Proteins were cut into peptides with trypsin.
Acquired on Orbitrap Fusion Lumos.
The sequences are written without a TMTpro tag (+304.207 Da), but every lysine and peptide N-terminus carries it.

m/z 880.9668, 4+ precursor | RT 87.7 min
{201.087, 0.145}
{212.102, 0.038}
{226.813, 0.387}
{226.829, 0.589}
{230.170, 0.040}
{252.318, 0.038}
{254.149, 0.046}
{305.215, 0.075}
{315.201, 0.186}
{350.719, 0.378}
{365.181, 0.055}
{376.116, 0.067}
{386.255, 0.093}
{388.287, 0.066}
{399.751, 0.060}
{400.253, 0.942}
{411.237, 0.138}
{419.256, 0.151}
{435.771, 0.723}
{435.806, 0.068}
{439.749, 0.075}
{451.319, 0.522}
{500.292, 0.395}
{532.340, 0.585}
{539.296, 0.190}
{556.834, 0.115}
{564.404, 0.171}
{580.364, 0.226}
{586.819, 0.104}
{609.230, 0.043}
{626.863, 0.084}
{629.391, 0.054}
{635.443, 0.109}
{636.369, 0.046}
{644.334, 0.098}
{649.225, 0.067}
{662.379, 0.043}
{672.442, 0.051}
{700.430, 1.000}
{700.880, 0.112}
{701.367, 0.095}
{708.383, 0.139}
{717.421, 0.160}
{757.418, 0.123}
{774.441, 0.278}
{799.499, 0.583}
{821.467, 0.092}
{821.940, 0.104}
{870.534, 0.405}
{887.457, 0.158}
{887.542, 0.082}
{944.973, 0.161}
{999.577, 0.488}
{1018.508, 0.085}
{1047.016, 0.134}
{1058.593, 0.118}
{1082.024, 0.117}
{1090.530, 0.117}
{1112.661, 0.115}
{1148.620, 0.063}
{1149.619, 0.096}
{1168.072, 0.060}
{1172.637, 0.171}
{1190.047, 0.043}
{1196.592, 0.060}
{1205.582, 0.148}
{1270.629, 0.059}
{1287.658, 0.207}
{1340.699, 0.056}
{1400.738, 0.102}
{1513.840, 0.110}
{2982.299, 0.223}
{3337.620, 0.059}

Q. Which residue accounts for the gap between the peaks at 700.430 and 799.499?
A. The residue mass of valine (V) is 99.068, which matches the gap of 99.069.

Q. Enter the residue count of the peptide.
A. Its length is 28 residues.

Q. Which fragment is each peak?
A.
700.43	b4+
532.34	b2+
799.50	b5+
451.32	y1+
999.58	b7+
870.53	b6+
774.44	y4+
580.36	y2+
1287.66	y9+
1172.64	y8+
944.97	y14++
717.42	y3+
887.46	y13++
419.26	b1+
201.09	int. AE
1047.02	y16++
757.42	y11++
1058.59	y7+
1090.53	y17++
1082.02	y17-NH3++
1112.66	b8+
700.88	y10++
1513.84	y11+
821.94	y12++
586.82	y8++
1400.74	y10+
644.33	y9++
1018.51	y15++
305.22	tag ion
376.12	int. DME
1168.07	y19-NH3++
1270.63	y9-NH3+
629.39	b3+

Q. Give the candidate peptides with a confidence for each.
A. NLPAVAELGTASGFDMELLDNGNLGHEK
Confidence: 90%

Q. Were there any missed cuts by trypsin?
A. None.

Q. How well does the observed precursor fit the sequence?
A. Theoretical m/z = 880.9614, thus error = +6.1 ppm.